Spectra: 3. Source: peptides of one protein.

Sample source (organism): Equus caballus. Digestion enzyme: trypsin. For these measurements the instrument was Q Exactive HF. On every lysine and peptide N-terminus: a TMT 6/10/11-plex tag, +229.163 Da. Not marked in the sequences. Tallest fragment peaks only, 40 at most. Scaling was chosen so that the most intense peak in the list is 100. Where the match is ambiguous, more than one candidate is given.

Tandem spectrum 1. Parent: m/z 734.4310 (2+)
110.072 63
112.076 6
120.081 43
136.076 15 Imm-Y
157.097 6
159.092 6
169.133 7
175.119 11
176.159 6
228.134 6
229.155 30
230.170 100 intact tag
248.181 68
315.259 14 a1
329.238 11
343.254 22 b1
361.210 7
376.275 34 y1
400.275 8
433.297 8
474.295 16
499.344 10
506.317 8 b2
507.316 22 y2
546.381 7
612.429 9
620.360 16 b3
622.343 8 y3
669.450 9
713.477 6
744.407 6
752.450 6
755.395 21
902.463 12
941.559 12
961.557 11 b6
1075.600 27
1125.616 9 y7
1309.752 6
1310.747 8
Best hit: IYNILDMK (confident, 99%)

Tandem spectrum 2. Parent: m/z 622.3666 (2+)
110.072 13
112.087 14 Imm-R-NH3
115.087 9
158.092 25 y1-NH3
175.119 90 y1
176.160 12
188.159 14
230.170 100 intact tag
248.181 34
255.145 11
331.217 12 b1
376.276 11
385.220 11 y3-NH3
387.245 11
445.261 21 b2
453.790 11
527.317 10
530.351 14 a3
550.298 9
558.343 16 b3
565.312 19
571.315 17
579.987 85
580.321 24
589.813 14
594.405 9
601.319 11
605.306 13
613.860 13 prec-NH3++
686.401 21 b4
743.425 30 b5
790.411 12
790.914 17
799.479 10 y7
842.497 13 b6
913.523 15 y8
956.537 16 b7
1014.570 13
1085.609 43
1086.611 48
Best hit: TNIQGVNLR (confident, 99%)

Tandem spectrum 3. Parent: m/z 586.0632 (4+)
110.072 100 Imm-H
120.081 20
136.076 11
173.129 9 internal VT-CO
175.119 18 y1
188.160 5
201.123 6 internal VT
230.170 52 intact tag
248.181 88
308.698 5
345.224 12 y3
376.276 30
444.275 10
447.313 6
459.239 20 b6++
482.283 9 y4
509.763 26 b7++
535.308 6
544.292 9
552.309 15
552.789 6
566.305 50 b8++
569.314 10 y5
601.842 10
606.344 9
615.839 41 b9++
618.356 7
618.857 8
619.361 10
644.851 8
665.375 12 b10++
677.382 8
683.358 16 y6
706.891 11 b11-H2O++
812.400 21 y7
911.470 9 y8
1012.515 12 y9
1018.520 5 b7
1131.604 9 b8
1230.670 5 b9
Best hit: MRPSTDTLVVTVENSHGLR (confident, 99%)

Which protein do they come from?
C4a anaphylatoxin (LOC100059239, A0A9L0R7H5).